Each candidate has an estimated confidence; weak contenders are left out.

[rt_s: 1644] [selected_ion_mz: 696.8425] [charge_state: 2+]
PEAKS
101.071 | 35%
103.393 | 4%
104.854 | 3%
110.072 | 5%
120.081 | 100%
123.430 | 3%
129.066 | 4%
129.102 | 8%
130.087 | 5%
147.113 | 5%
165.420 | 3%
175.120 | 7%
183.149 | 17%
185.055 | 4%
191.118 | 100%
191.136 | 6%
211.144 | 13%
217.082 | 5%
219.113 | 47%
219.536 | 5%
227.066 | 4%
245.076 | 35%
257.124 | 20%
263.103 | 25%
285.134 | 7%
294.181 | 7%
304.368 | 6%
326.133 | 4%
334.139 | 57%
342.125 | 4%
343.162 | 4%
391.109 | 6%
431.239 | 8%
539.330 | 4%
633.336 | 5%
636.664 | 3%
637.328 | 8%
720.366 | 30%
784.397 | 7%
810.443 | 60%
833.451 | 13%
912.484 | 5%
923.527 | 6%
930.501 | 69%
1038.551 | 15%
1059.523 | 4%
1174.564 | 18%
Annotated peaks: 120.081 (immonium F), 191.118 (a2), 930.501 (y8), 334.139 (b3), 219.113 (b2), 245.076 (int. DE), 720.366 (y6), 263.103 (int. FD), 1174.564 (y10), 183.149 (int. PL-CO), 211.144 (int. PL), 833.451 (y7), 129.102 (y1-H2O), 637.328 (int. PLSTTH), 431.239 (y3), 285.134 (int. HF), 294.181 (y2), 633.336 (y5), 217.082 (int. DE-CO), 912.484 (y8-H2O), 110.072 (immonium H), 147.113 (y1), 130.087 (y1-NH3), 227.066 (int. DE-H2O)
Sequence: AFDEPLSTTHFK [almost certain]
Molecular formula: C64H93N15O20
Monoisotopic mass: 1391.6721 Da
Precursor mass error: -1.2 ppm
Share of listed intensity explained: 73%
Bonds covered: 9 of 11
Neutral mass: 1391.670 Da
Residues the ladder does not order: A1-F2

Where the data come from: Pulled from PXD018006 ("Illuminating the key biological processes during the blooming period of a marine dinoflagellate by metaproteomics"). The biological source of the sample is Prorocentrum donghaiense. Recorded for this sample: material: cells (field phytoplankton); setting: coastal sea, dinoflagellate bloom area; extract: tryptic peptides, high-pH reversed-phase fraction. Cleavage enzyme: trypsin. Data were collected with HCD fragmentation on Q Exactive HF.